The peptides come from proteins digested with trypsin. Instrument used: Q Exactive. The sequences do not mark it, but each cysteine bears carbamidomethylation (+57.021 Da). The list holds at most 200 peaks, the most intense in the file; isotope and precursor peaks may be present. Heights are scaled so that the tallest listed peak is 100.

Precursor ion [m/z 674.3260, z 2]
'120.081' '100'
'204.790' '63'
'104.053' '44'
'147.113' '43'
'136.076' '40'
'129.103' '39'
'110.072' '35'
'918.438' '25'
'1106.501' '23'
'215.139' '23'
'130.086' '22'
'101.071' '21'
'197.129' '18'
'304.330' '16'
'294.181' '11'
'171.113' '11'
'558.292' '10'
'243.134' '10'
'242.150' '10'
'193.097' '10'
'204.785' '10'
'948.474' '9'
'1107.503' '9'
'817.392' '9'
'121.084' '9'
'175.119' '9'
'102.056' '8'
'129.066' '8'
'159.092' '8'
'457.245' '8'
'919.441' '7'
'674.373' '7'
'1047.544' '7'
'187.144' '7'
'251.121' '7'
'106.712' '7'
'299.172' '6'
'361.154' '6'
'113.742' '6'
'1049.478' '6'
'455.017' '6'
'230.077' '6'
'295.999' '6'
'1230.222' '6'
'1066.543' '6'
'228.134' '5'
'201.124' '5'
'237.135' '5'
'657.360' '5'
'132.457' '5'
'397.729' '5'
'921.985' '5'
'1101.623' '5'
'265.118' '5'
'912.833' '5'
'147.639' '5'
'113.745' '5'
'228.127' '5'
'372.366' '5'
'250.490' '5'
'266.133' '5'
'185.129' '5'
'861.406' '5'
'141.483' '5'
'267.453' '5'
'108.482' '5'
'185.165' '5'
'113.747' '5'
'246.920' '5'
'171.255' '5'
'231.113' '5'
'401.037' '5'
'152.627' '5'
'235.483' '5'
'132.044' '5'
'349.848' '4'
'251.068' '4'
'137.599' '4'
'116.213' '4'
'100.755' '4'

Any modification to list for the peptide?
No reportable modification.

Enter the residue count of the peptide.
Number of residues: 12.

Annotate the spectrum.
- 147.11: y1
- 294.18: y2
- 457.25: y3
- 558.29: y4
- 657.36: y5
- 817.39: y6
- 918.44: y7
- 1049.48: y8
- 1106.50: y9
- 129.07: b2
- 242.15: b3
- 299.17: b4
- 129.10: y1-H2O
- 130.09: y1-NH3
- 101.07: a2
- 171.11: internal LG
- 185.13: internal AL
- 201.12: internal VT
- 265.12: internal TY
- 361.15: internal TCV
- 104.05: imm(M)
- 120.08: imm(F)
- 136.08: imm(Y)
- 121.08: imm(F) 13C
- 919.44: y7 13C
- 1107.50: y9 13C

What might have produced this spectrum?
1. GALGMTCVTYFK (prob. 0.99)